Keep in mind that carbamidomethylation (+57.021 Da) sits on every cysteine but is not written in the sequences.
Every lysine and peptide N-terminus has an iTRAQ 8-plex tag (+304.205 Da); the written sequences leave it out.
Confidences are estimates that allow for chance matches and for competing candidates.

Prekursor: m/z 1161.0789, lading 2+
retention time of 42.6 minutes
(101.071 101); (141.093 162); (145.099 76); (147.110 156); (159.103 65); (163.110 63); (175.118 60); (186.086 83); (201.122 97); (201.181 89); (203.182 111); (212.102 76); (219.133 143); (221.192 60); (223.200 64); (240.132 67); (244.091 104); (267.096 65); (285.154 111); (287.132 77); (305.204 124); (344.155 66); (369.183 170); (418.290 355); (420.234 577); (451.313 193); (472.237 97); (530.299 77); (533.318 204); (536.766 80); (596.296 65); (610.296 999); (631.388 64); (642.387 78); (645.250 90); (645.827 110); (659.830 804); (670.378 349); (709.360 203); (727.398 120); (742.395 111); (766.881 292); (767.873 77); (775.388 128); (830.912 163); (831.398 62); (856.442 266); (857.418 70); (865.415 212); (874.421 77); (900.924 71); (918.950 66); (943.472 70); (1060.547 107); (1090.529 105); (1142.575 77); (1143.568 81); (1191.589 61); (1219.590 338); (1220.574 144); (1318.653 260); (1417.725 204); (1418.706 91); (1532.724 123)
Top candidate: DIHGESFEVVDQSAQGVTV
Estimated confidence: 0.99
Modified residues: only the fixed ones | Chemical formula: C93[13C]7H157N26[15N]O36 | Calculated mass: 2320.1490 Da | Share of listed intensity explained: 54% | Bonds covered: 14 of 18 | Source protein: Glucosidase II subunit alpha (C7M84_001073, A0A3R7PRD0) | Location: 110-128 | Species: Penaeus vannamei | Observed mass: 2320.143 Da
What each peak is:
immonium Q 101.071
internal QG 186.086
y(2)-H2O 201.122
y(2) 219.133
internal DQ 244.091
internal QGV 285.154
internal QSA 287.132
internal SAQG 344.155
b(1) 420.234
b(2) 533.318
a(3) 642.387
b(9)++ 659.830
b(3) 670.378
b(10)++ 709.360
b(4) 727.398
b(11)++ 766.881
b(12)++ 830.912
b(5) 856.442
b(13)-H2O++ 865.415
b(13)++ 874.421
b(14)-H2O++ 900.924
b(6) 943.472
b(7) 1090.529
a(8) 1191.589
b(8) 1219.590
b(9) 1318.653
b(10) 1417.725
b(11) 1532.724

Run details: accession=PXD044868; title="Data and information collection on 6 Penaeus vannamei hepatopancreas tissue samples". Organism(s): Penaeus vannamei. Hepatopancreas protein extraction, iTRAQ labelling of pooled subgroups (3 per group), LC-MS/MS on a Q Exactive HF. Recorded for this sample: material: hepatopancreas; treatment: white spot syndrome virus infection; time: 12 h post infection. For digestion, trypsin was used. The instrument was Q Exactive HF.